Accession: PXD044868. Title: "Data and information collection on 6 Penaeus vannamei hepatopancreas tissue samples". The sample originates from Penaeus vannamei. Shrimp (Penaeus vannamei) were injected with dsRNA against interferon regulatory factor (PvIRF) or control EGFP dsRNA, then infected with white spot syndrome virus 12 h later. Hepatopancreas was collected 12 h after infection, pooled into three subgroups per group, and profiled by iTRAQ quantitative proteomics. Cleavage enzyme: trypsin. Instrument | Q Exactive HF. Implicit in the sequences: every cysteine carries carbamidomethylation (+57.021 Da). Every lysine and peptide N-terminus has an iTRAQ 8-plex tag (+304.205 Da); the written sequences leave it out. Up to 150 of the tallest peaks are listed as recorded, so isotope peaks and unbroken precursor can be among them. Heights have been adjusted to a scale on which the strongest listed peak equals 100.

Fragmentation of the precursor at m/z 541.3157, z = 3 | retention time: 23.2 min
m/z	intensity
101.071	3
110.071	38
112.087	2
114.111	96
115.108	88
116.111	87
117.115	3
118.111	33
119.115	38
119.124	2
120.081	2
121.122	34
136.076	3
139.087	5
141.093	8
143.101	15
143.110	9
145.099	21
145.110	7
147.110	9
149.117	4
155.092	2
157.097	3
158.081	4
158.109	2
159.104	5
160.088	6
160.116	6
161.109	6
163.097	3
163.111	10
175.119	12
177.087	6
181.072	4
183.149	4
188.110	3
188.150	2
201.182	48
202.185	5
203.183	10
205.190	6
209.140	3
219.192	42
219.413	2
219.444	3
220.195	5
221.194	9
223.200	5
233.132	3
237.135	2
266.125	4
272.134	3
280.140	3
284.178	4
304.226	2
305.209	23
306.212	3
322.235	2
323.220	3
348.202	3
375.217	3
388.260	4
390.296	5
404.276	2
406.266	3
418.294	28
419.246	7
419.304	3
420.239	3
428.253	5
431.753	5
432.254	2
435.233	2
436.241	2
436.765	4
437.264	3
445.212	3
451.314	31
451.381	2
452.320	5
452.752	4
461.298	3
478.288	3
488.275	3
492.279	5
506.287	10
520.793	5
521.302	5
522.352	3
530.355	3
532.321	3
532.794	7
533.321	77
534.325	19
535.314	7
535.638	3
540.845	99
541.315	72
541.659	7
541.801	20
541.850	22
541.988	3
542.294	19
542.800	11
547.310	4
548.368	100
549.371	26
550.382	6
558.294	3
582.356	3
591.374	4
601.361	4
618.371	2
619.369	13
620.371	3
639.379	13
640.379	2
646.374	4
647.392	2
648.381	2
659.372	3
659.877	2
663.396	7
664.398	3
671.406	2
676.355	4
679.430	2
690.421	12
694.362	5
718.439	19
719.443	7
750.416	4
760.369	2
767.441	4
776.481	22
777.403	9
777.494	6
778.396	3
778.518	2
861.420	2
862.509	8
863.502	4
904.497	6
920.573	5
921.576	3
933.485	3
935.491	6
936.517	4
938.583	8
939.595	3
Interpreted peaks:
imm(Q) 101.071
imm(H) 110.071
tag reporter 114.111
tag reporter 115.108
tag reporter 116.111
tag reporter 117.115
tag reporter 118.111
tag reporter 119.115
tag reporter 121.122
b5-18(2+) 419.246
b5(2+) 428.253
y1 451.314
y1 M+1 452.320
y5(2+) 452.752
a2 478.288
b2-18 488.275
b6(2+) 492.279
b2 506.287
b7(2+) 520.793
prec-18(3+) 535.314
prec-17(3+) 535.638
prec(3+) 541.315
y2 582.356
a3 591.374
b3-18 601.361
b3 619.369
b3 M+1 620.371
y3 639.379
y3 M+1 640.379
b4 718.439
b4 M+1 719.443
y4-17 750.416
y4 767.441
y5 904.497
Peptide call: NSIVHQGMK
Confidence: firm
Elemental formula: C56[13C]14H120N20[15N]2O19S
Calculated mass: 1620.9231 Da
Precursor mass error: +1.3 ppm
Share of listed intensity explained: 40%
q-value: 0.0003
Observed mass: 1620.925 Da